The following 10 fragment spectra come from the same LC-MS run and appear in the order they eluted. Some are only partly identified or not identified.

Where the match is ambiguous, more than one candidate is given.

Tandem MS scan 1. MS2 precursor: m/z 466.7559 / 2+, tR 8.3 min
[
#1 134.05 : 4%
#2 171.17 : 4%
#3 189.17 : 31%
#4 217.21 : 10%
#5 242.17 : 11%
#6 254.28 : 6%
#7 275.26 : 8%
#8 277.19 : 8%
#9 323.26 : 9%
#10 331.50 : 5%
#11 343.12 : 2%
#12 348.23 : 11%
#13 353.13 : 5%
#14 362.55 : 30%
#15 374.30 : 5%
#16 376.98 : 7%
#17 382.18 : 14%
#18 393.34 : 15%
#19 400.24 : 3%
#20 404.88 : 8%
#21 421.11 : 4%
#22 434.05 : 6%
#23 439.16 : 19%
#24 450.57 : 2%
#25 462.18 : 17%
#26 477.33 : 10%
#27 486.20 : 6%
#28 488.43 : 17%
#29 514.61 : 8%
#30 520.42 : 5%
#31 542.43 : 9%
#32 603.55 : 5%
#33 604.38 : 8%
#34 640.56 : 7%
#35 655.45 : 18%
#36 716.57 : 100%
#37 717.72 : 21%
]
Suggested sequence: SEIDNVKK
Match confidence: high
Theoretical neutral mass: 931.4975 Da | Stretches of unproven order: S1-E2
Peak assignments: 275.26 = y2, 374.30 = y3, 488.43 = y4, 603.55 = y5, 716.57 = y6, 217.21 = b2, 542.43 = b5-NH3, 640.56 = b6-H2O, 189.17 = a2, 717.72 = y6 isotope

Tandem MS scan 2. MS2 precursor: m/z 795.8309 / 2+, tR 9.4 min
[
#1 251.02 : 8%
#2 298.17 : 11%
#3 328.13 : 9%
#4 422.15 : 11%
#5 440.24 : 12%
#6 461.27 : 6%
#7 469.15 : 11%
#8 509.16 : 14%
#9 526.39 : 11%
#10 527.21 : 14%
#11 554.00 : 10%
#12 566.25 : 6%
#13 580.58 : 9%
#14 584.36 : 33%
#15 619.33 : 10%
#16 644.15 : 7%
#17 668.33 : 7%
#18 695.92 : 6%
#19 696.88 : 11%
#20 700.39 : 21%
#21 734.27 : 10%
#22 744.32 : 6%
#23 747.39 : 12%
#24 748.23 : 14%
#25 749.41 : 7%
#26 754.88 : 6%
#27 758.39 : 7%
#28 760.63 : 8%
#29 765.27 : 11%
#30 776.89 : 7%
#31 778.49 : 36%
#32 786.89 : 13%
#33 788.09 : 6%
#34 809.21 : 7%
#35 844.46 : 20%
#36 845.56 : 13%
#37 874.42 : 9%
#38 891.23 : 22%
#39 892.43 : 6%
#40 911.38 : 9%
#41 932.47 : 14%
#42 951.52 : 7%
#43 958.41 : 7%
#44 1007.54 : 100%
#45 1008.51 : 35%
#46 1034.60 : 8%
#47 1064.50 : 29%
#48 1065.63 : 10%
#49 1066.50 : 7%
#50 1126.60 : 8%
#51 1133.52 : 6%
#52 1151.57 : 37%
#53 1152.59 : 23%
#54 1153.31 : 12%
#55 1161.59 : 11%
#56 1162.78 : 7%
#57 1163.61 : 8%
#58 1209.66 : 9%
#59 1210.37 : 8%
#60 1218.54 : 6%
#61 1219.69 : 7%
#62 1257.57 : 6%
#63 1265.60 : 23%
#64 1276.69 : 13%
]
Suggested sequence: unassigned

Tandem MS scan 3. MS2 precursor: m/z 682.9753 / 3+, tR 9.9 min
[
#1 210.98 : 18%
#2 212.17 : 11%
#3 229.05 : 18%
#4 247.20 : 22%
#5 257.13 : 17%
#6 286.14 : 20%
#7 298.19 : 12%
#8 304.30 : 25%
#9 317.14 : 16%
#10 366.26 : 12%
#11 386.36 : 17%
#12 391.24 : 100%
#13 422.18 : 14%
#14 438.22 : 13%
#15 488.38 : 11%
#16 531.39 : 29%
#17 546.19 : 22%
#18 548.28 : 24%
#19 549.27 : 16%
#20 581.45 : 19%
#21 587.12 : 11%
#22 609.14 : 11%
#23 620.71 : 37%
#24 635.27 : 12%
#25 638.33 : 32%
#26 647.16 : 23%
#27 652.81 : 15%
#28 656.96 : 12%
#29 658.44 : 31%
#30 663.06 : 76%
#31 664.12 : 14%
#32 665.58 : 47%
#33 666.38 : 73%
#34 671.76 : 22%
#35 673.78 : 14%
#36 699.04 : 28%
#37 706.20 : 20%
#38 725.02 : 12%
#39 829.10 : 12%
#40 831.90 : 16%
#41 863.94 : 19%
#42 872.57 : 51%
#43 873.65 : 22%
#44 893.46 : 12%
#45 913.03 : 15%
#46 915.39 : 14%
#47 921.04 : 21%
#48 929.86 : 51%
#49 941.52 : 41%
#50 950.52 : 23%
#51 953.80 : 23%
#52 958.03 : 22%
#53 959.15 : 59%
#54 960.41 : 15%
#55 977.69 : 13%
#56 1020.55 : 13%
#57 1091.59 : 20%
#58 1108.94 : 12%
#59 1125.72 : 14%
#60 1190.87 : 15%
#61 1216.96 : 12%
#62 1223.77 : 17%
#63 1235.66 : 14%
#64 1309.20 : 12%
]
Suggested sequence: none found

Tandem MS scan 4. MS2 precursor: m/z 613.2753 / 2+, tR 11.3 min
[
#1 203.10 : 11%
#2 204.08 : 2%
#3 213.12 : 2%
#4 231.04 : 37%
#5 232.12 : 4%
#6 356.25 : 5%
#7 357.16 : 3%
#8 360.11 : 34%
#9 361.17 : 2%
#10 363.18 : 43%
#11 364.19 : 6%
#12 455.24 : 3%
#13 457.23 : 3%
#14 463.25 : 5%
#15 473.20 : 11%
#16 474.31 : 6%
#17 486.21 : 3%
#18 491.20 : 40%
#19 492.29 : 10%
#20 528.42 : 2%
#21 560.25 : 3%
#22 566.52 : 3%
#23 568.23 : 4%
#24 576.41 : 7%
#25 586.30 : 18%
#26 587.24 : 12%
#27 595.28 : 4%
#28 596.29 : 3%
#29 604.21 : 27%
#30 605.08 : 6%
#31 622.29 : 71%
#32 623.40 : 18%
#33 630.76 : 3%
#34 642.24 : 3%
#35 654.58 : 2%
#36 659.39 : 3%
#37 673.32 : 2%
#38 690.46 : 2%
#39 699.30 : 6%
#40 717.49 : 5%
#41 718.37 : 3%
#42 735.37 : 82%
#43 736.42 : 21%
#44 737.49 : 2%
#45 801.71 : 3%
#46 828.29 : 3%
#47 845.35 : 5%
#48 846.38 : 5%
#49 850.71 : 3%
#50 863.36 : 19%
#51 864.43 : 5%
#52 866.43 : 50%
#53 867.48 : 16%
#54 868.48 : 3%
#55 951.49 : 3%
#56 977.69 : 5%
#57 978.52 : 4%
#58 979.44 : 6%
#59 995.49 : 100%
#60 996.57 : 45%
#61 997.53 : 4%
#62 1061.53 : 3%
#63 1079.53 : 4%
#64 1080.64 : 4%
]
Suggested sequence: TEEMLMQSEK
Match confidence: very high
Theoretical neutral mass: 1224.5366 Da | Stretches of unproven order: T1-E2, M6-Q7, S8-E9
Peak assignments: 363.18 = y3, 622.29 = y5, 735.37 = y6, 866.43 = y7, 995.49 = y8, 231.04 = b2, 360.11 = b3, 604.21 = b5, 863.36 = b7, 1079.53 = b9, 213.12 = b2-H2O, 586.30 = b5-H2O, 845.35 = b7-H2O, 203.10 = a2, 463.25 = a4, 473.20 = b4-H2O or y4-H2O, 491.20 = y4 or b4, 361.17 = b3 isotope, 364.19 = y3 isotope, 605.08 = b5 isotope, 623.40 = y5 isotope, 736.42 = y6 isotope, 864.43 = b7 isotope, 867.48 = y7 isotope, 996.57 = y8 isotope

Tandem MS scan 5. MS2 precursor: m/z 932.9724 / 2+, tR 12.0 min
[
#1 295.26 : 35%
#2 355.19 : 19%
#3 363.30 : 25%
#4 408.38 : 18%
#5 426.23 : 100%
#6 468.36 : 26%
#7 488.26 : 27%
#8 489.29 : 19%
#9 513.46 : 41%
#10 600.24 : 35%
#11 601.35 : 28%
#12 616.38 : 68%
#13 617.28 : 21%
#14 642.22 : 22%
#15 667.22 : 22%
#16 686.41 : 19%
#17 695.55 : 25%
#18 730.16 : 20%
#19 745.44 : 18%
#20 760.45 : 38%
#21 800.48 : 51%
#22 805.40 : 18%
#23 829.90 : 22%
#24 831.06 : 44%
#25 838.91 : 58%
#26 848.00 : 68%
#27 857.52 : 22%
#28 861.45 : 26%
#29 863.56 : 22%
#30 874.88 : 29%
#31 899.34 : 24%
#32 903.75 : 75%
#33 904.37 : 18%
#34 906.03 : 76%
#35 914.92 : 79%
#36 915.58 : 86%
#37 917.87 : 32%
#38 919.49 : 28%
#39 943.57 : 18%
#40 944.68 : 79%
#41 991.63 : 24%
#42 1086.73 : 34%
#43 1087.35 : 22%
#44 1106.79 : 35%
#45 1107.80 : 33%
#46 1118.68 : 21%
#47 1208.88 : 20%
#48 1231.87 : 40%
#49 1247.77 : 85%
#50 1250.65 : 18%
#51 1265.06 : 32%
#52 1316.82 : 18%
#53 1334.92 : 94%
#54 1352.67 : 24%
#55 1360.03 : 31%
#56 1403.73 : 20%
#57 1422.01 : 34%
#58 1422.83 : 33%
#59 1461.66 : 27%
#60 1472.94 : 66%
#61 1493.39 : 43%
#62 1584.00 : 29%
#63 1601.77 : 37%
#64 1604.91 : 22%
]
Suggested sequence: no confident match

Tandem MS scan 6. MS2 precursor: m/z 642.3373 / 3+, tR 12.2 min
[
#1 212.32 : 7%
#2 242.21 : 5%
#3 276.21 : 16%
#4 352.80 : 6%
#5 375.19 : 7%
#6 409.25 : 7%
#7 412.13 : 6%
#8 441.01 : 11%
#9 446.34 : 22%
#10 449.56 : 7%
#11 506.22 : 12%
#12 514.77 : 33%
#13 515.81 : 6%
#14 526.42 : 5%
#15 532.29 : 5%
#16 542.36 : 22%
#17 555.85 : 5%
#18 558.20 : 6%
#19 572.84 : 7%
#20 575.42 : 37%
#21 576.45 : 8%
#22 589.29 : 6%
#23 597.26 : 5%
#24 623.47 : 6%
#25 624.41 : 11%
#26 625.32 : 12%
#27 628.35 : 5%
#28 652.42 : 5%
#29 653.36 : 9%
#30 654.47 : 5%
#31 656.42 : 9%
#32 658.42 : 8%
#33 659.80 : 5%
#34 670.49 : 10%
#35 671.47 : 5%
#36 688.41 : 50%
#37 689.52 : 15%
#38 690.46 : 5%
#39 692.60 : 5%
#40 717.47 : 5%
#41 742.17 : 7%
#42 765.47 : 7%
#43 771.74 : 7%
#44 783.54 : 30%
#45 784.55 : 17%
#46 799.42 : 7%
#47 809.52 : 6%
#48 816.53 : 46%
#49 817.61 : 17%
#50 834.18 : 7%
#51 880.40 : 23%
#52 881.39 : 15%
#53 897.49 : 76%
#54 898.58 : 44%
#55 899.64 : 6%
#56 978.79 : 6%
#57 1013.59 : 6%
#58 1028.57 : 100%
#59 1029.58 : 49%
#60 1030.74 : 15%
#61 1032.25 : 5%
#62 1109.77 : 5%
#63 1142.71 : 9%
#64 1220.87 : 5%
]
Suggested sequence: LKNGEQLNPDQLEAVEK
Match confidence: very high
Theoretical neutral mass: 1923.9902 Da | Stretches of unproven order: L1-K2, N3-E5, P9-D10, E16-K17
Peak assignments: 276.21 = y2, 375.19 = y3, 446.34 = y4, 575.42 = y5, 688.41 = y6, 816.53 = y7, 1028.57 = y9, 514.77 = y9 2+, 1142.71 = y10, 628.35 = y11 2+, 692.60 = y12 2+, 242.21 = b2, 542.36 = b5, 783.54 = b7, 897.49 = b8, 449.56 = b8 2+, 1109.77 = b10, 652.42 = b6-H2O, 653.36 = b6-NH3, 765.47 = b7-H2O, 670.49 = b6 or y6-H2O, 576.45 = y5 isotope, 654.47 = b6-NH3 isotope, 689.52 = y6 isotope, 784.55 = b7 isotope, 817.61 = y7 isotope, 898.58 = b8 isotope, 1029.58 = y9 isotope

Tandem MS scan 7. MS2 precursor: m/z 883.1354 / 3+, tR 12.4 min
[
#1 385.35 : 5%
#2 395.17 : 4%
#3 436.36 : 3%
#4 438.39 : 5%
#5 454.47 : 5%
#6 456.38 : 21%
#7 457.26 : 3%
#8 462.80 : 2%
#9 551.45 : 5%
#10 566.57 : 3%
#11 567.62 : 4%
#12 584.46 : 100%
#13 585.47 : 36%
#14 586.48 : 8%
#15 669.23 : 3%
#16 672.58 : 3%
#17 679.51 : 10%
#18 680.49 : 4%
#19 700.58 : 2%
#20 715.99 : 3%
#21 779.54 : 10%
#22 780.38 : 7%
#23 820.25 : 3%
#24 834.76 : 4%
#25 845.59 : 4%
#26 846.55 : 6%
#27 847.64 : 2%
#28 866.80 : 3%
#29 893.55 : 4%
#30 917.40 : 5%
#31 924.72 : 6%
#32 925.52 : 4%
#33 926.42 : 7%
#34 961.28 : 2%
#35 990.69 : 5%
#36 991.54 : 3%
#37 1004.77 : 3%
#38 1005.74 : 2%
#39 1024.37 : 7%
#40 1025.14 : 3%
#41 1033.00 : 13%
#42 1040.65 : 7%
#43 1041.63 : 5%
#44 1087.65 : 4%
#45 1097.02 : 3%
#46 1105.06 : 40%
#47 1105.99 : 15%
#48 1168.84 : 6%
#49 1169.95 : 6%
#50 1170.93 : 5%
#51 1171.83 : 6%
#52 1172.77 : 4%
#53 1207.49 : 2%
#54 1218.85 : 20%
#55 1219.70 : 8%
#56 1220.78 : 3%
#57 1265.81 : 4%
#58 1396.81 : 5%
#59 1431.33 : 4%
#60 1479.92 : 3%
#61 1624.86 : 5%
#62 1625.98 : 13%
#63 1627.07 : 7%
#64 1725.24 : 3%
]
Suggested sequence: DVPKPMPQPIDSSSPFPKDPALRK
Match confidence: high
Theoretical neutral mass: 2646.3840 Da | Stretches of unproven order: D1-P3, P5-Q8, P9-D11, P15-F16, P17-D19, P20-K24
Peak assignments: 584.46 = y5, 924.72 = y8, 1105.06 = y20 2+, 779.54 = y21 3+, 893.55 = b8, 1218.85 = b11, 1479.92 = b14, 1033.00 = b19 2+, 566.57 = y5-H2O, 585.47 = y5 isotope, 1219.70 = b11 isotope

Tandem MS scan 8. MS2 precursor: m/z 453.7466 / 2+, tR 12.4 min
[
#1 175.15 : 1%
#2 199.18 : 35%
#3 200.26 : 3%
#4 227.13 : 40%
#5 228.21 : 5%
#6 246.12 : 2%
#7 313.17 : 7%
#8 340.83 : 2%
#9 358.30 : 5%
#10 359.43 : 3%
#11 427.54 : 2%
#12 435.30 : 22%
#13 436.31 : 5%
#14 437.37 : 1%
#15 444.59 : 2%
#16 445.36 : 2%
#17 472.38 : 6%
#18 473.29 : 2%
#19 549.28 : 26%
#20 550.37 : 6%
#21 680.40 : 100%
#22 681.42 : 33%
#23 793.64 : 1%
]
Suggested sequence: LLMNPYR
Match confidence: very high
Theoretical neutral mass: 905.4793 Da | Stretches of unproven order: P5-Y6
Peak assignments: 175.15 = y1, 435.30 = y3, 549.28 = y4, 680.40 = y5, 340.83 = y5 2+, 227.13 = b2, 358.30 = b3, 472.38 = b4, 199.18 = a2, 436.31 = y3 isotope, 473.29 = b4 isotope, 550.37 = y4 isotope, 681.42 = y5 isotope

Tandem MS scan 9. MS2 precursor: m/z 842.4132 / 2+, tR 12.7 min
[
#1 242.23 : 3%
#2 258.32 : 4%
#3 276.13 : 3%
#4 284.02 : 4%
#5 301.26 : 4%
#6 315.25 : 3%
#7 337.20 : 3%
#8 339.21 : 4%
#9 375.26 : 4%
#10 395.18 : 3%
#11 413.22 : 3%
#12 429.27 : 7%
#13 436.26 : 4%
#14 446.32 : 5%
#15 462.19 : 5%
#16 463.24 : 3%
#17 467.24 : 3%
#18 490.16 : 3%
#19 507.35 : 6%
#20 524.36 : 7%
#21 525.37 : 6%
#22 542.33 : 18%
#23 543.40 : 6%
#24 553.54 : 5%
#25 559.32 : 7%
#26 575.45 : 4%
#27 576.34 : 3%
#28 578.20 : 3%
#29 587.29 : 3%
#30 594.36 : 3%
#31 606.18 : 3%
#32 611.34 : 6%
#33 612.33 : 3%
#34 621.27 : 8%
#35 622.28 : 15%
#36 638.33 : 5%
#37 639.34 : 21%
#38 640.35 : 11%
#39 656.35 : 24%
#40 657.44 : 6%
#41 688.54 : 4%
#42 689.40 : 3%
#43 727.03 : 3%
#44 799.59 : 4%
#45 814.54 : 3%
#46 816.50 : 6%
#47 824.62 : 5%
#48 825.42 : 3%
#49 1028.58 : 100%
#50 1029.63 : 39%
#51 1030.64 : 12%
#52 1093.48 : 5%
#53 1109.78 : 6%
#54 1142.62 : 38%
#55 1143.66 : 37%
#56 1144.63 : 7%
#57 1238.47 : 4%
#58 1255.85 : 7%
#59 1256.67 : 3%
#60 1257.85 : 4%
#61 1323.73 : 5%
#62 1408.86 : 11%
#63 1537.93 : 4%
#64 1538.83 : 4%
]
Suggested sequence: NGEQLNPDQLEAVEK
Match confidence: very high
Theoretical neutral mass: 1682.8111 Da | Stretches of unproven order: N1-E3, P7-D8
Peak assignments: 276.13 = y2, 375.26 = y3, 446.32 = y4, 575.45 = y5, 688.54 = y6, 816.50 = y7, 1028.58 = y9, 1142.62 = y10, 1255.85 = y11, 301.26 = b3, 542.33 = b5, 656.35 = b6, 1408.86 = b13, 1537.93 = b14, 524.36 = b5-H2O, 638.33 = b6-H2O, 639.34 = b6-NH3, 543.40 = b5 isotope, 640.35 = b6-NH3 isotope, 657.44 = b6 isotope, 1029.63 = y9 isotope, 1256.67 = y11 isotope, 1538.83 = b14 isotope

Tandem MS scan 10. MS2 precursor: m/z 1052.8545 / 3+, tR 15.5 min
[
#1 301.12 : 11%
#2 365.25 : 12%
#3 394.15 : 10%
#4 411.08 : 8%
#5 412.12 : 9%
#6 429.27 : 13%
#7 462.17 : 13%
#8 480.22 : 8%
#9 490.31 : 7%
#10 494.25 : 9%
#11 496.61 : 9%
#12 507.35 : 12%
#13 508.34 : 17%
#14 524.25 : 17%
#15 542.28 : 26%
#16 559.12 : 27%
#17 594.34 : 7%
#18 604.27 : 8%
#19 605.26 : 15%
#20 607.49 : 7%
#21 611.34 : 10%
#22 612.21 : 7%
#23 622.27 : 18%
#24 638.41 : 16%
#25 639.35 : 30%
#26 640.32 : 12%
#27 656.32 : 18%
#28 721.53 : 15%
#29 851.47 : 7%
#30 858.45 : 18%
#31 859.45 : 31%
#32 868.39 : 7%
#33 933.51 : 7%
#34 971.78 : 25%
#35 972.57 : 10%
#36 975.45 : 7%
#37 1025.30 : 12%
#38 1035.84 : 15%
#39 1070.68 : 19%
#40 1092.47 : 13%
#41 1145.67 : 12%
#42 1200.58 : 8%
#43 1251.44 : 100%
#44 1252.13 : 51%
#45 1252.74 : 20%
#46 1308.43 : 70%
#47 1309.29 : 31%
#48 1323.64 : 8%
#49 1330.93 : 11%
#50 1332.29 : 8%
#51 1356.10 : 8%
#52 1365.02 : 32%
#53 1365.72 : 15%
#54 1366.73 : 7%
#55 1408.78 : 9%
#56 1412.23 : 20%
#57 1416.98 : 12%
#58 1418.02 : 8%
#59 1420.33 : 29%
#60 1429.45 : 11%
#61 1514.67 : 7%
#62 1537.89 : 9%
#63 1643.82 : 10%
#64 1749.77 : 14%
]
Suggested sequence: NGEQLNPDQLEAVEKYEEVLHNLEFAK
Match confidence: very high
Theoretical neutral mass: 3155.5411 Da | Stretches of unproven order: N1-E3, P7-D8, Q9-V13, K15-E18, F25-K27
Peak assignments: 365.25 = y3, 494.25 = y4, 607.49 = y5, 721.53 = y6, 858.45 = y7, 971.78 = y8, 1070.68 = y9, 1251.44 = y21 2+, 1308.43 = y22 2+, 1365.02 = y23 2+, 301.12 = b3, 429.27 = b4, 542.28 = b5, 656.32 = b6, 868.39 = b8, 1408.78 = b13, 1537.89 = b14, 1332.29 = b23 2+, 411.08 = b4-H2O, 412.12 = b4-NH3, 524.25 = b5-H2O, 638.41 = b6-H2O, 639.35 = b6-NH3, 851.47 = b8-NH3, 1092.47 = b10-NH3, 1323.64 = b23-NH3 2+ or b23-H2O 2+, 640.32 = b6-NH3 isotope

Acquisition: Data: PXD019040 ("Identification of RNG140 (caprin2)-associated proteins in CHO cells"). The analysed material came from Rattus norvegicus. Recorded for this sample: strain: CHO; material: cells; genotype: stable expression of RNG140-GFP; treatment: anti-GFP immunoprecipitation; extract: immunoprecipitate, in-gel trypsin digest. The sample was digested using trypsin. Note that the instrument was LTQ Orbitrap Elite. The fragment scans are low resolution (about ±0.5 m/z).